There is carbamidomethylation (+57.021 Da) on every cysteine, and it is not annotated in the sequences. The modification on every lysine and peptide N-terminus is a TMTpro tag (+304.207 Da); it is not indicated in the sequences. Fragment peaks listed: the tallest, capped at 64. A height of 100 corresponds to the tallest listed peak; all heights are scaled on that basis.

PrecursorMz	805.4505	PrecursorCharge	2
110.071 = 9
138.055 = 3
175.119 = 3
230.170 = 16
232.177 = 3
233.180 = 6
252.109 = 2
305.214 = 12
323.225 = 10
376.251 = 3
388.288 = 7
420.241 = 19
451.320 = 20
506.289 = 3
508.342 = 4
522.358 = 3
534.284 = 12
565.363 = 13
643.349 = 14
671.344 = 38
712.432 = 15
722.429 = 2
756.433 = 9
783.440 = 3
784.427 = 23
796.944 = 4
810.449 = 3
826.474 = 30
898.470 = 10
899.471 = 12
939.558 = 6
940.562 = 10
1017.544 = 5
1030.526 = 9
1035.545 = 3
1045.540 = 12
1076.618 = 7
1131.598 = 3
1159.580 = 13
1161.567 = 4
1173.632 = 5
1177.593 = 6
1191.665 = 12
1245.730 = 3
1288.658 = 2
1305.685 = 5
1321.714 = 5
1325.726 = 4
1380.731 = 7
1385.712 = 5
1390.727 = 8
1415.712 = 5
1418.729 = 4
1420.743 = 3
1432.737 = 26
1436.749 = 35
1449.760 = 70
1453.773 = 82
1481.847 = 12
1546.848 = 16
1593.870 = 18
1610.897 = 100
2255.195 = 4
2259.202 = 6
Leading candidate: DNHLNFNK (prob. 99%)
Modifications: only the fixed ones; Calculated monoisotopic mass: 1608.8869 Da; Matched intensity: 34%; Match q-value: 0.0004; Source protein: Intersectin-1 (Itsn1, Q9WVE9); Residues: 921-928; Protein's organism: Rattus norvegicus
Peak identities:
| m/z | ion |
|---|---|
| 110.071 | H immonium |
| 305.214 | whole tag |
| 420.241 | b1 |
| 451.320 | y1 |
| 506.289 | a2 |
| 534.284 | b2 |
| 565.363 | y2 |
| 643.349 | a3 |
| 671.344 | b3 |
| 712.432 | y3 |
| 756.433 | a4 |
| 784.427 | b4 |
| 796.944 | parent-17^2 |
| 826.474 | y4 |
| 898.470 | b5 |
| 939.558 | y5 |
| 1017.544 | a6 |
| 1045.540 | b6 |
| 1076.618 | y6 |
| 1159.580 | b7 |
| 1173.632 | y7-17 |

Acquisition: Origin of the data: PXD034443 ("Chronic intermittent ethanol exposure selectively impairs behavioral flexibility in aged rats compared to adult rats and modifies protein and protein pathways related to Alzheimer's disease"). Sample from Rattus norvegicus. Sample details: material: hippocampus; time: young adult (8 weeks old at start); tmt mix: ethanol gavage and water gavage rats; fraction: 4. Cleaved with trypsin. Mass spectrometer used: Q Exactive HF.